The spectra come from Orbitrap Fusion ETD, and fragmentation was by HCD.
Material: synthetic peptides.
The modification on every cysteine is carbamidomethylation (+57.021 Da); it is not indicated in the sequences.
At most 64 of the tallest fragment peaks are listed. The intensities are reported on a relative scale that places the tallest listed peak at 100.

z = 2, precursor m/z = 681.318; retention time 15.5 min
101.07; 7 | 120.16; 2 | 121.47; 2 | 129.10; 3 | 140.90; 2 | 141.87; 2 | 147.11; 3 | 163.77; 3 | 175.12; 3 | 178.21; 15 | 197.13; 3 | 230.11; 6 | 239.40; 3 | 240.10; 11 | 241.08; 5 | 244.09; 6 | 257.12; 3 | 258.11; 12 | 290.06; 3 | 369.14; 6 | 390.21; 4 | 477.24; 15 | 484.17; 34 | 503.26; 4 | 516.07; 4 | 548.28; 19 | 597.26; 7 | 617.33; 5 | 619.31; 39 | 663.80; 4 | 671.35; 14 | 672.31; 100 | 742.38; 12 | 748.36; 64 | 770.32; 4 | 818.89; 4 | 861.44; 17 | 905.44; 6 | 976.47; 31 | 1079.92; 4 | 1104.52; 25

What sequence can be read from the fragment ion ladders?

The precursor at m/z 681.318, charge 2+, has a neutral mass of 1360.621 Da.

y series read C-terminus first; origin at water plus a proton (19.018):
y1 175.12: +156.10 = R
y3 390.21: +215.09 = perhaps N + T, or Q + S (order unknown)
y4 477.24: +87.03 = S
y5 548.28: +71.04 = A
y6 619.31: +71.03 = A
y7 748.36: +129.05 = E
y8 861.44: +113.08 = L/I
y9 976.47: +115.03 = D
y10 1104.52: +128.05 = Q
How far from the last y ion to MH+? 257.11 = perhaps A + W, or E + Q (order unknown)

That gives [gap 257.11]QDLEAAS[gap 215.09]R; these steps do not settle the rest. Any L could be I.

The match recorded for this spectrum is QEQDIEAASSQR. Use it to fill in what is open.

The gap of 257.11 is QE, calculated 257.101.
The gap of 215.09 is SQ, calculated 215.091.
Its calculated mass is 1360.622 Da, and the precursor gives 1360.621.

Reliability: 99%
Ions assigned: a1 (101.07), y1 (175.12), a2 (230.11), b2-H2O (240.10), b2-NH3 (241.08), QD internal (244.09), b2 (258.11), b3-NH3 (369.14), y3 (390.21), y4 (477.24), b4-NH3 (484.17), y5 (548.28), b5-NH3 (597.26), y6 (619.31), prec-H2O 2+ (672.31), y7 (748.36), y8 (861.44), y9 (976.47), y10 (1104.52)